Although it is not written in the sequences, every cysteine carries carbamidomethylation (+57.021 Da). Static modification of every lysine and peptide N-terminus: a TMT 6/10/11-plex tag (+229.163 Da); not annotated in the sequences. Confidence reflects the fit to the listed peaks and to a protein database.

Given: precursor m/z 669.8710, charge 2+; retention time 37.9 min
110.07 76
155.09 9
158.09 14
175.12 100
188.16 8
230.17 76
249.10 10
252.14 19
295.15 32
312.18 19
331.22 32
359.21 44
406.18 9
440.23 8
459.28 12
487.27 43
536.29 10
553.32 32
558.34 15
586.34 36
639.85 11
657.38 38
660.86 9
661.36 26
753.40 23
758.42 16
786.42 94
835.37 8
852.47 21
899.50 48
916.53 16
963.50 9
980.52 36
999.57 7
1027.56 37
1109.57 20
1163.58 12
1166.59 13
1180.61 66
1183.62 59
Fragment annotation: 175.12: y(1), 312.18: y(2), 440.23: y(3), 553.32: y(4), 753.40: y(6), 852.47: y(7), 980.52: y(8), 359.21: b(1), 487.27: b(2), 586.34: b(3), 657.38: b(4), 786.42: b(5), 899.50: b(6), 1027.56: b(7), 158.09: y(1)-NH3, 295.15: y(2)-NH3, 536.29: y(4)-NH3, 963.50: y(8)-NH3, 331.22: a(1), 459.28: a(2), 558.34: a(3), 758.42: a(5), 999.57: a(7), 660.86: precursor-H2O 2+, 661.36: precursor-NH3 2+, 110.07: immonium H, 230.17: cleaved tag
Interpretation: EQVAELQHR [0.99]
PTMs: only the fixed ones
Monoisotopic mass: 1337.7255 Da
Share of listed intensity explained: 78%
Backbone bonds with an ion: 8 of 8
Protein match: Myosin heavy chain-like, isoform B (Mhcl, Q8INC3)
Residues: 1932-1940
Taxon: Drosophila melanogaster
Measured neutral mass: 1337.727 Da

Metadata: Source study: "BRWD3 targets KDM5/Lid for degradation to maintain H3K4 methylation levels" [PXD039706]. Sampled organism(s): Drosophila melanogaster. The sample: material: embryos; time: 18-24 h after egg laying; extract: anti-HA immunoprecipitation; mixed conditions: BRWD3-HA IP and Oregon-R control IP, 3 replicates each. The proteins were cleaved with trypsin. Fragmentation was carried out by HCD, with Orbitrap Fusion as the instrument.